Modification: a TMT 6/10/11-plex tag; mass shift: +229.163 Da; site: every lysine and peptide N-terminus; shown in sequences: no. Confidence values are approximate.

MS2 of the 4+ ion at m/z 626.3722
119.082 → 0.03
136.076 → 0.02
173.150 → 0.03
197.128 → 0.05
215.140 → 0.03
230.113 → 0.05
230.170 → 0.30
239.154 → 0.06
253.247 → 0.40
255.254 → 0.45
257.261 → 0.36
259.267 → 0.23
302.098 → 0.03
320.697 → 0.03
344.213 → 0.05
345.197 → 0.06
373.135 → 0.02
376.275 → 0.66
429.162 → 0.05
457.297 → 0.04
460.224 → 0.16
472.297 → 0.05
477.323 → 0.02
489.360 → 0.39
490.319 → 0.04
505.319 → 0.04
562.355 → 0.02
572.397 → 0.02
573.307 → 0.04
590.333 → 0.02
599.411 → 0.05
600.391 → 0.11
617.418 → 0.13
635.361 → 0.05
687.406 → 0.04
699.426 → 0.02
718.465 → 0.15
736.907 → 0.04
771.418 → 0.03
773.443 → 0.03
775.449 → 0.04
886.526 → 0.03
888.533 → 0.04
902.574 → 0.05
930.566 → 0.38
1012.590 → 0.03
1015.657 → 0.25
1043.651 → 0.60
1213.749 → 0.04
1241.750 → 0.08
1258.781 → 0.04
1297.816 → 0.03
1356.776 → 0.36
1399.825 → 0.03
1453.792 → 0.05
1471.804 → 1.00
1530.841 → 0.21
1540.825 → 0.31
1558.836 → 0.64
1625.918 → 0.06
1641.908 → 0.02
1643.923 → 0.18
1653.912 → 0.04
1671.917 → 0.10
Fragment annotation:
376.275 y1
489.360 y2
617.418 y3
718.465 y4
345.197 b1
460.224 b2
573.307 b3
930.566 b4
1043.651 b5
1241.750 b7
1356.776 b8
1471.804 b9
1558.836 b10
1671.917 b11
599.411 y3-H2O
600.391 y3-NH3
1453.792 b9-H2O
1540.825 b10-H2O
1653.912 b11-H2O
902.574 a4
1015.657 a5
1213.749 a7
1530.841 a10
1643.923 a11
197.128 int(LT-H2O)
215.140 int(LT)
230.113 int(TQ)
429.162 int(PTDD)
230.170 cleaved tag
Candidate sequences: {"DDLKLPTDDSLLTQIK": 0.99}
Elemental formula: C103[13C]12H195N22[15N]3O35; Explained intensity: 72%; Bond coverage: 14 of 15; Measured neutral mass: 2501.460 Da

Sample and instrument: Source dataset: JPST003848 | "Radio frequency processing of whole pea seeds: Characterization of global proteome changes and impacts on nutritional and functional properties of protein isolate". In terms of species, the sample is from Lathyrus oleraceus subsp. oleraceus. Recorded for this sample: material: seed protein isolate. The peptides result from digestion with trypsin. Instrument for these spectra: Q Exactive.